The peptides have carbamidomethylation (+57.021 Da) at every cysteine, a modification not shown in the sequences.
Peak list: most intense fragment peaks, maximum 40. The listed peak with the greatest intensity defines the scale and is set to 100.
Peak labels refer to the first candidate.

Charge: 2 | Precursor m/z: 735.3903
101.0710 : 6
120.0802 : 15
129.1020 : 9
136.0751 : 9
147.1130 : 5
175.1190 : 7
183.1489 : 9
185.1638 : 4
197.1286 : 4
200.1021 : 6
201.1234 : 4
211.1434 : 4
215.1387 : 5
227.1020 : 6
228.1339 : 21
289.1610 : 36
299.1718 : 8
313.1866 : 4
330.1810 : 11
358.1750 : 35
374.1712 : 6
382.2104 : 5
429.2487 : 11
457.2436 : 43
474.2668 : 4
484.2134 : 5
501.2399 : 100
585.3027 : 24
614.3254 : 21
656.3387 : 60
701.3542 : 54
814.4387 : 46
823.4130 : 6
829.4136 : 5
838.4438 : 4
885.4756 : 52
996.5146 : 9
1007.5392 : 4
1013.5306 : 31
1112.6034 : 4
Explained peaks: 101.0710 imm(Q), 120.0802 imm(F), 175.1190 y1, 183.1489 internal-IP-CO, 200.1021 internal-QA, 201.1234 internal-LS, 211.1434 internal-IP, 228.1339 internal-VQ, 289.1610 y2, 299.1718 internal-VQA, 313.1866 internal-QAL, 330.1810 a3, 358.1750 b3, 429.2487 a4, 457.2436 b4, 474.2668 internal-FVVQ, 484.2134 y4-NH3, 501.2399 y4, 585.3027 b5, 614.3254 y5, 656.3387 b6, 701.3542 y6, 814.4387 y7, 838.4438 b8-H2O, 885.4756 y8, 996.5146 y9-NH3, 1013.5306 y9, 1112.6034 y10
Leading candidate: [Gln->pyro-Glu]-QFVVQALSIPDNR
Probability: 99%
Theoretical neutral mass: 1468.7674 Da; Mass error: -0.9 ppm; Bond coverage: 9 of 12; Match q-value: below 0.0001

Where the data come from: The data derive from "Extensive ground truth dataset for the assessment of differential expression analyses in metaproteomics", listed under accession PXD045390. Digest: trypsin. The fragmentation method was HCD, and the measurements were made on Orbitrap Exploris 480.